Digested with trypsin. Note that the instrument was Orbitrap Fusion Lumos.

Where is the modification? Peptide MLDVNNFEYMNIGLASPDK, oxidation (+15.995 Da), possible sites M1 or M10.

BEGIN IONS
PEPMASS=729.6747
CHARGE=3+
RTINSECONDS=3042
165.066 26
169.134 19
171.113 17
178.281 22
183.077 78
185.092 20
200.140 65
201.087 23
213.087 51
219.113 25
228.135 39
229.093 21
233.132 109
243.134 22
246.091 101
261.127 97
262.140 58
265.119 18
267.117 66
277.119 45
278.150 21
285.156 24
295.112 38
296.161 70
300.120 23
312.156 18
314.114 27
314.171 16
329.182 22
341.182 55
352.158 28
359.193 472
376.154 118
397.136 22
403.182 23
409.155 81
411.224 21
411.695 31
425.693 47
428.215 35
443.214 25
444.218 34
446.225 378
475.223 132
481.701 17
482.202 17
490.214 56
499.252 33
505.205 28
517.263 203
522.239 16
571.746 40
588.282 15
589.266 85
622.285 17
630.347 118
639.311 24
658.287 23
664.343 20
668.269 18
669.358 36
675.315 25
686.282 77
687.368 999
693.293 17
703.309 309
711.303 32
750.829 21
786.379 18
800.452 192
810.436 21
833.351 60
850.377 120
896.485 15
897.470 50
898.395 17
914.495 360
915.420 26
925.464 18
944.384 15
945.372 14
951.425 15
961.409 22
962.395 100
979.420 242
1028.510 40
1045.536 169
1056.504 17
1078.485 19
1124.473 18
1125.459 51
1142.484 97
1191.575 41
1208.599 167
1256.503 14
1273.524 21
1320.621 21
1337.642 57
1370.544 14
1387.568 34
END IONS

When tested against b6 at 703.309, b8 at 979.420 and y10 at 1045.536, the placement at M1 holds and the placement at M10 does not. The site is M1, and the peptide is written M(ox)LDVNNFEYMNIGLASPDK.

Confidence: 99%
Fragment assignments: IG internal 171.113 | SP internal 185.092 | NI-CO internal 200.140 | PD internal 213.087 | NI internal 228.135 | NN internal 229.093 | a2 233.132 | MN internal 246.091 | b2 261.127 | y2 262.140 | YM-CO internal 267.117 | FE internal 277.119 | NIG internal 285.156 | YM internal 295.112 | SPD internal 300.120 | b3-CH4SO 312.156 | GLAS internal 329.182 | y3-H2O 341.182 | y3 359.193 | b3 376.154 | YMN internal 409.155 | b4-CH4SO 411.224 | y4-H2O 428.215 | y4 446.225 | b4 475.223 | y5-H2O 499.252 | NNFE internal 505.205 | y5 517.263 | YMNI internal 522.239 | b5 589.266 | y6 630.347 | b6-CH4SO 639.311 | y7-H2O 669.358 | a6 675.315 | b6-NH3 686.282 | y7 687.368 | b6 703.309 | b7-CH4SO 786.379 | y8 800.452 | b7-NH3 833.351 | b7 850.377 | y9-H2O 896.485 | y9-NH3 897.470 | y9 914.495 | b8-CH4SO 915.420 | a8 951.425 | b8-H2O 961.409 | b8-NH3 962.395 | b8 979.420 | y10-NH3 1028.510 | y10 1045.536 | b9-CH4SO 1078.485 | b9-H2O 1124.473 | b9-NH3 1125.459 | b9 1142.484 | y11-NH3 1191.575 | y11 1208.599 | b10-NH3 1256.503 | b10 1273.524 | y12-NH3 1320.621 | y12 1337.642 | b11-NH3 1370.544 | b11 1387.568